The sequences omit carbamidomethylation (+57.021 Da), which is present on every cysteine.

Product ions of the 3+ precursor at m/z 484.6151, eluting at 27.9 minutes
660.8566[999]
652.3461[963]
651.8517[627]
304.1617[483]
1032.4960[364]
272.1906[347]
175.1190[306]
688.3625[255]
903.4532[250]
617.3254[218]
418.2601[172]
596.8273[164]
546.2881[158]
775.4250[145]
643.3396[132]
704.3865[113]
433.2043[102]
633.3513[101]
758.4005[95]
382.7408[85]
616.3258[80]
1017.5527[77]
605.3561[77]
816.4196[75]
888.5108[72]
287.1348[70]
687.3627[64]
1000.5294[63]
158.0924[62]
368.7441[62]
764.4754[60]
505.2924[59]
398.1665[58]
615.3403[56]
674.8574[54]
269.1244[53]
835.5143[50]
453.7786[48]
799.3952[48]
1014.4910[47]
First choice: (me2+4)-VQK(me2+4)ESQAALEER
Confidence: strong, 90%
PTMs: a deuterated dimethyl label on the N-terminus and a deuterated dimethyl label on K3; Elemental formula: C61H98[2H]8N18O22; Monoisotopic mass: 1450.8231 Da; Mass error: +0.2 ppm; Explained intensity: 77%; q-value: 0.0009; Species: Mus musculus; Order taken from the database: none
What each peak is:
660.8566[999] y11²⁺
652.3461[963] y11-NH3²⁺
651.8517[627] y11-H2O²⁺
304.1617[483] y2
1032.4960[364] y9
272.1906[347] none
175.1190[306] y1
688.3625[255] y6
903.4532[250] y8
617.3254[218] y5
418.2601[172] b7²⁺
596.8273[164] y10²⁺
546.2881[158] y4
775.4250[145] none
643.3396[132] none
704.3865[113] none
433.2043[102] y3
633.3513[101] none
758.4005[95] none
382.7408[85] b6²⁺
616.3258[80] none
1017.5527[77] none
605.3561[77] none
816.4196[75] y7
888.5108[72] none
287.1348[70] y2-NH3
687.3627[64] none
1000.5294[63] none
158.0924[62] y1-NH3
368.7441[62] none
764.4754[60] b6
505.2924[59] internal QK(me2+4)ES
398.1665[58] none
615.3403[56] none
674.8574[54] none
269.1244[53] none
835.5143[50] b7
453.7786[48] b8²⁺
799.3952[48] y7-NH3
1014.4910[47] y9-H2O

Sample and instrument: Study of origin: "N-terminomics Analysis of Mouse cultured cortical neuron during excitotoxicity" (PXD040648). Origin (species): Mus musculus. The study asks which neuronal proteins are proteolytically processed during glutamate-induced excitotoxicity, using N-terminomics (TAILS) on cultured mouse cortical neurons. Untreated neurons and neurons treated with 100 µM glutamate, with or without 20 µM calpeptin, for 30 or 240 min were differentially dimethyl-labelled and combined 1:1, in three biological replicates. These runs appear to be fractions of a calpeptin plus glutamate, 240 min, replicate 3 mix. Experimental condition: strain: C57BL/6; material: primary cortical neurons (embryonic, 7 days in vitro); medium: neurobasal medium with B27; extract: N-terminal peptide enrichment (TAILS); fraction: fraction 2. Enzyme used for proteolysis: trypsin. Instrument: LTQ Orbitrap (fragmentation by HCD).